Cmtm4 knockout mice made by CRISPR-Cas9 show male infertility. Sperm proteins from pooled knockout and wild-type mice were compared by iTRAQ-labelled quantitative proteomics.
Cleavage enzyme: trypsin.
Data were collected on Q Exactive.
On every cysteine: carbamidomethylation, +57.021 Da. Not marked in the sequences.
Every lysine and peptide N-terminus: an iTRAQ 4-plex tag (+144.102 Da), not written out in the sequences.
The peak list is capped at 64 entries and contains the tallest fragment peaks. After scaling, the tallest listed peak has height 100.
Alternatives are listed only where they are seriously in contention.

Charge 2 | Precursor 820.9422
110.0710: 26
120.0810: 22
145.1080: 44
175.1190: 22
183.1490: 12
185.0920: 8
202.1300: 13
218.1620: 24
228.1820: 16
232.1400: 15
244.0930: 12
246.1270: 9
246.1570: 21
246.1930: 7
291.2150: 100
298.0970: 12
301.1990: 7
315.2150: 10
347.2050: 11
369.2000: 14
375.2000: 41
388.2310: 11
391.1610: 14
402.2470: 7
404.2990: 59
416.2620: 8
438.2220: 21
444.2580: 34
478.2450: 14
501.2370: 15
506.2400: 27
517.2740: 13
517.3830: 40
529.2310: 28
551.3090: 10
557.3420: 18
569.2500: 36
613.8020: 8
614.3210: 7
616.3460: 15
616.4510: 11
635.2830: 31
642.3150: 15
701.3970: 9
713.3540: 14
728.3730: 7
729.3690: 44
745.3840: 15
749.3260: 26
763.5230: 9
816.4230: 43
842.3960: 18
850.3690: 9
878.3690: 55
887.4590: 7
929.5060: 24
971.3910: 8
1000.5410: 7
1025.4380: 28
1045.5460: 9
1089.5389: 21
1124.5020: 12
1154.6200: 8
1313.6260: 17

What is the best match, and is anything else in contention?
1. TEMENEFVLIK (confidence 99%)

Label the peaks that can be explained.
120.0810 Imm-F; 145.1080 tag ion; 218.1620 a1; 244.0930 int. EN; 246.1570 b1; 291.2150 y1; 347.2050 a2; 375.2000 b2; 391.1610 int. NEF; 404.2990 y2; 478.2450 a3; 506.2400 b3; 517.3830 y3; 616.4510 y4; 635.2830 b4; 749.3260 b5; 763.5230 y5; 850.3690 a6; 878.3690 b6; 1025.4380 b7; 1124.5020 b8

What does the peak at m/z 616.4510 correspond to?
The ion y4 gives the peak at m/z 616.4510; it corresponds to the last 4 residues (VLIK), charge 1+.

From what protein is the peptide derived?
Keratin, type II cytoskeletal 8 (Krt8, P11679), residues 193 to 203.